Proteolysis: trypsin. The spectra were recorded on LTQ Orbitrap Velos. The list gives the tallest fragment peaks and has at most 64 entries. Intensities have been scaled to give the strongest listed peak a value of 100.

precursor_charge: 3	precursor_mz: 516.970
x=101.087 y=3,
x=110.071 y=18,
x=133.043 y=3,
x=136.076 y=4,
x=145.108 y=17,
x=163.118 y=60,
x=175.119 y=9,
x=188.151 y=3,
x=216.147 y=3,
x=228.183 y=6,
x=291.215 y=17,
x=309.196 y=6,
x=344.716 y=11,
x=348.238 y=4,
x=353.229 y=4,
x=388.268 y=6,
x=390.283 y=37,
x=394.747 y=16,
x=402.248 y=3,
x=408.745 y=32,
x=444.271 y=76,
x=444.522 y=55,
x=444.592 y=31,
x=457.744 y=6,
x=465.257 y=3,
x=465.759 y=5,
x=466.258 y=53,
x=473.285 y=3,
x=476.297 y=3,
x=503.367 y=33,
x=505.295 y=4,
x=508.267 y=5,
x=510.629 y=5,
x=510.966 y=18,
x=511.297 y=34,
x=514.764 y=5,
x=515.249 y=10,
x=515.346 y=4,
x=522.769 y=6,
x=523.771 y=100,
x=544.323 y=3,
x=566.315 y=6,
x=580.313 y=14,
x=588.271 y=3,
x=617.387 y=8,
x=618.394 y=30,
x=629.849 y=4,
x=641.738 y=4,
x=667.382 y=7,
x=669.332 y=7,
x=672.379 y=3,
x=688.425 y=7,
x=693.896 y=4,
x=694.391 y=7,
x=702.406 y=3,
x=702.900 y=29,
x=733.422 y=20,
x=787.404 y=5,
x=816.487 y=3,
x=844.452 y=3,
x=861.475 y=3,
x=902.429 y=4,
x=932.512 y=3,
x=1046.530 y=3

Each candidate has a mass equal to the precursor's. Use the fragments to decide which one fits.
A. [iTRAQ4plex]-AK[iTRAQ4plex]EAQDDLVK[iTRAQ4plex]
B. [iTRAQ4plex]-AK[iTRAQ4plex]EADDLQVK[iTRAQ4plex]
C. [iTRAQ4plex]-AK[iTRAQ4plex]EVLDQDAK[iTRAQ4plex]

Best fit: A
Totals of matched b and y ions: 20 for A, 12 for B and 7 for C.

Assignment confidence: 99%
Ion assignments: 145.108 cleaved tag, 188.151 a1, 216.147 b1, 291.215 y1, 309.196 b3^2, 344.716 b4^2, 390.283 y2, 402.248 internal-K[iTRAQ4plex]E, 408.745 b5^2, 457.744 b6-NH3^2, 466.258 b6^2, 473.285 internal-K[iTRAQ4plex]EA, 503.367 y3, 510.966 prec-H2O^3, 511.297 prec-NH3^3, 514.764 b7-H2O^2, 522.769 y8-NH3^2, 523.771 b7^2, 580.313 b8^2, 617.387 b3, 618.394 y4, 629.849 b9^2, 667.382 y9^2, 688.425 b4, 733.422 y5, 816.487 b5, 844.452 y6-NH3, 861.475 y6, 932.512 y7, 1046.530 b7